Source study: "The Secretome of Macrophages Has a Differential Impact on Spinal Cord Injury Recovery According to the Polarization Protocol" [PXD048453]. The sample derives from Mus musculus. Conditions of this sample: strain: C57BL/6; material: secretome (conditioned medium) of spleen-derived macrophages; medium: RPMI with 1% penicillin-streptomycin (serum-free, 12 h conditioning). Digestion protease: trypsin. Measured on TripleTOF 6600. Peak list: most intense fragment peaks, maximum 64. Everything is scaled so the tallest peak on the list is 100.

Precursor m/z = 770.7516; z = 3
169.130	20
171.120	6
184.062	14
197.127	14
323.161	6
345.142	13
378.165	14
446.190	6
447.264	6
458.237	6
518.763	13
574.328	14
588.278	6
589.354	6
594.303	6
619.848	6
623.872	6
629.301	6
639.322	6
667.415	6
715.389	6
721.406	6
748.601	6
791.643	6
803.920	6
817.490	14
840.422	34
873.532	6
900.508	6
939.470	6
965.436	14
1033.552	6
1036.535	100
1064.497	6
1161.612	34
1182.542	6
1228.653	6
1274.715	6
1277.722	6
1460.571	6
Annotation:
ion	m/z
y9+	1036.535
b10+	1161.612
y7+	840.422
PV-CO internal	169.130
PV internal	197.127
DVY internal	378.165
b7+	817.490
TDQ internal	345.142
y9++	518.763
VFVT internal	447.264
y5+	594.303
y14++	803.920
b8-H2O+	900.508
y8+	939.470
b9+	1033.552
b11+	1274.715
y11+	1277.722
Likeliest peptide: VKDVYVITDQIPVFVTMSQK
Certainty: good, 90%
Modified residues: none
Calculated mass: 2309.2341 Da
Mass error: -0.5 ppm
Matched intensity: 66%
Protein: Transmembrane glycoprotein NMB (Gpnmb, Q99P91)
Protein positions: 226-245
Taxon: Mus musculus
Measured neutral mass: 2309.233 Da